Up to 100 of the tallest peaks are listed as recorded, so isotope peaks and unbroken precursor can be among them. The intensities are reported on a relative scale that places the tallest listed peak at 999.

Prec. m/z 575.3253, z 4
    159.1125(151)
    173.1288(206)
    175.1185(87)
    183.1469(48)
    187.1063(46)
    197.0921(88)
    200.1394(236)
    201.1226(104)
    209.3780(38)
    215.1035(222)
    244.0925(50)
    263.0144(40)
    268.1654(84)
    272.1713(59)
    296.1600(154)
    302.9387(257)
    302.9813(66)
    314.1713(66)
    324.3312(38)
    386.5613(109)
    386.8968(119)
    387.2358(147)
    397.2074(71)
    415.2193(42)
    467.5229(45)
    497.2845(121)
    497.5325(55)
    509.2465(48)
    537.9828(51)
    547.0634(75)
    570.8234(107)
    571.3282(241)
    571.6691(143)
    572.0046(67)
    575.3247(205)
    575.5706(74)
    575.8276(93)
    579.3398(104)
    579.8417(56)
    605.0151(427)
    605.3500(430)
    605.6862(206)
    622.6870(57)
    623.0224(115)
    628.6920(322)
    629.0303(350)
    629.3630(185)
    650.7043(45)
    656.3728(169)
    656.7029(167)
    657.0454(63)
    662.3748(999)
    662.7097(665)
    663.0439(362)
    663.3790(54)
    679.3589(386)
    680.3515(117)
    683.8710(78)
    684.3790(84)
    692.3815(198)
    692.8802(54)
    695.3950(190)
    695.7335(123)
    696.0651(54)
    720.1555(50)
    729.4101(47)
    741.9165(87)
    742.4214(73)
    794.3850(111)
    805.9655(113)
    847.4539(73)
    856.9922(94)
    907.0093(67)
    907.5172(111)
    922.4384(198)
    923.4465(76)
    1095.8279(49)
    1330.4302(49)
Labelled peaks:
* 662.3748 = y17^3
* 662.7097 = y17^3 M+1
* 605.3500 = y15^3 M+1
* 605.0151 = y15^3
* 663.0439 = y17^3 M+2
* 629.0303 = y16^3 M+1
* 628.6920 = y16^3
* 571.3282 = y14^3
* 215.1035 = b2
* 173.1288 = internal-TV-28
* 605.6862 = y15^3 M+2
* 575.3247 = precursor^4
* 692.3815 = y11^2
* 695.3950 = y18^3
* 629.3630 = y16^3 M+2
* 656.3728 = y5-18
* 296.1600 = b3-18
* 387.2358 = y6^2
* 695.7335 = y18^3 M+1
* 386.8968 = y9^3 M+1
* 805.9655 = y13^2
* 907.5172 = y15^2 M+1
* 386.5613 = y9^3
* 570.8234 = precursor-18^4
* 201.1226 = internal-TV
* 579.3398 = y9^2
* 197.0921 = b2-18
* 175.1185 = y1
* 741.9165 = y12^2
* 684.3790 = y11-17^2 M+1
* 683.8710 = y11-17^2
* 547.0634 = y19^4
* 575.5706 = precursor^4 M+1
* 742.4214 = y12^2 M+1
* 397.2074 = b4-18
* 907.0093 = y15^2
* 314.1713 = b3
* 579.8417 = y9^2 M+1
* 663.3790 = y17^3 M+3
* 696.0651 = y18^3 M+2
* 692.8802 = y11^2 M+1
* 187.1063 = a2
* 415.2193 = b4
Suggested sequence: [Acetyl]-ATVTATTKVPEIRDVTRIER - 0.99
Mods: acetylation on the N-terminus | Formula: C98H172N30O33 | Monoisotopic mass: 2297.2703 Da | Protein's organism: Homo sapiens | Residues whose order the peaks leave open: P10-E11, I12-D14, V15-E19

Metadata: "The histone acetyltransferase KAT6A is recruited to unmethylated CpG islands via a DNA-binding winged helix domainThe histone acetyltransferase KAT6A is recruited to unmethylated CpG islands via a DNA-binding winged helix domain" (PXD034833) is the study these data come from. Organism(s): Homo sapiens. Experimental condition: strain: HEK293; material: cells; extract: FLAG immunoprecipitation. The digesting enzyme was trypsin. The measurements used Q Exactive HF as the mass spectrometer and HCD for fragmentation.